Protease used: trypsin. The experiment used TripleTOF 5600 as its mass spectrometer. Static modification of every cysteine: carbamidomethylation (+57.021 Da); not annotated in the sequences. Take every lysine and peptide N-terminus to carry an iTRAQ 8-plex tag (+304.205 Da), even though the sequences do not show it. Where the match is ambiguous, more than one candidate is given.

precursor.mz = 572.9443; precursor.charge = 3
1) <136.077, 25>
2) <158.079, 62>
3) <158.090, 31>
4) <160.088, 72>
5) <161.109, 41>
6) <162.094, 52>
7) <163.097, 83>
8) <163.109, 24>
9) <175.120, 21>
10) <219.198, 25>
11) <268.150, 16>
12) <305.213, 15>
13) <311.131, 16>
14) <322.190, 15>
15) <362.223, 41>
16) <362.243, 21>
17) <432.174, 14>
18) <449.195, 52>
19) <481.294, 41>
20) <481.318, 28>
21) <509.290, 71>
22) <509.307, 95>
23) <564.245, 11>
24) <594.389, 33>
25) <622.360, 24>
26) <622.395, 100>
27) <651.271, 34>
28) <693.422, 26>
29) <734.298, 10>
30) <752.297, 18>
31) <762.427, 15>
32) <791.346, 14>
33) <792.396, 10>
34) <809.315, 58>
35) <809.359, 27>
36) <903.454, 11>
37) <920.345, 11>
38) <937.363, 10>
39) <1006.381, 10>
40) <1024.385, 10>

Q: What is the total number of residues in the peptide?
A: Residues: 14.

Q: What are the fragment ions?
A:
mz,ion
175.120,y1
449.195,y4
752.297,y7
809.315,y8
937.363,y9
509.307,b2
622.395,b3
693.422,b4
158.090,y1-NH3
432.174,y4-NH3
734.298,y7-H2O
920.345,y9-NH3
1006.381,y10-H2O
594.389,a3
305.213,cleaved tag

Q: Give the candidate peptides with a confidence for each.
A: GFIASQGTSDGCGR
Certainty: confident, 99%

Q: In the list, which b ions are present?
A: b2, b3 and b4.